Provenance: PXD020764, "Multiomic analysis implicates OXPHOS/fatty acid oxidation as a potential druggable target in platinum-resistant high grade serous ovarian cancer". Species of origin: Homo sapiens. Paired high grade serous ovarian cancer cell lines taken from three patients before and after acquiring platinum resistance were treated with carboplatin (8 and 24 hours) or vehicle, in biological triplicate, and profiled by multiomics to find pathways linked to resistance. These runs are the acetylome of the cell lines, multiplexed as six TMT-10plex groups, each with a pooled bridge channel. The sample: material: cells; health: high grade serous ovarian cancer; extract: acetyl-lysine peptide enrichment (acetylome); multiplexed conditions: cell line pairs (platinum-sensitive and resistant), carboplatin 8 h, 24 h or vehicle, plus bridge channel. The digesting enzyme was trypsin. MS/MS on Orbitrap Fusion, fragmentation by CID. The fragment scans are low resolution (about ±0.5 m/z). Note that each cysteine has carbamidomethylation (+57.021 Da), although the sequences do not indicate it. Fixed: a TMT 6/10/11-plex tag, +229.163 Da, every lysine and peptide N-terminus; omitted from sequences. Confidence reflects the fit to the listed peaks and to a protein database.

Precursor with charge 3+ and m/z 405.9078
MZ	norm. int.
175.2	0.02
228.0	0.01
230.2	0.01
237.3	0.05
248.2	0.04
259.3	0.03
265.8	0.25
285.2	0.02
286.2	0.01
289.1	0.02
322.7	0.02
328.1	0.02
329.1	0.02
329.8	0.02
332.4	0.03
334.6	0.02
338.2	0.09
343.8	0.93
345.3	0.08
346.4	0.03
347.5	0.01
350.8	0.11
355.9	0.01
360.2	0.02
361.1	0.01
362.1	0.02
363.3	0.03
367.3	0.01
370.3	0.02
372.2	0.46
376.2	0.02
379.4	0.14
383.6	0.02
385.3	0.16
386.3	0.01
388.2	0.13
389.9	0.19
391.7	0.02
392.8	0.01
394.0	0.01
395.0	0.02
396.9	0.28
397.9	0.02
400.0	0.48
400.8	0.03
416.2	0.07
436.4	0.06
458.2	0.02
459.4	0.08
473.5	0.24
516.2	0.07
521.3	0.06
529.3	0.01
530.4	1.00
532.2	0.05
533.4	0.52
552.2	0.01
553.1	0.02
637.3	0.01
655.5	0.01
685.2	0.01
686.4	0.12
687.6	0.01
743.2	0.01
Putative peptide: NEVNGKP (confidence 0.40)
Neutral mass: 1214.702 Da
Peak identities: 530.4 = y3; 265.8 = y3(2+); 322.7 = y4(2+); 686.4 = b4; 343.8 = b4(2+); 372.2 = b5(2+) or y5(2+); 473.5 = y2 or b2; 400.0 = precursor-H2O(3+); 687.6 = b4 13C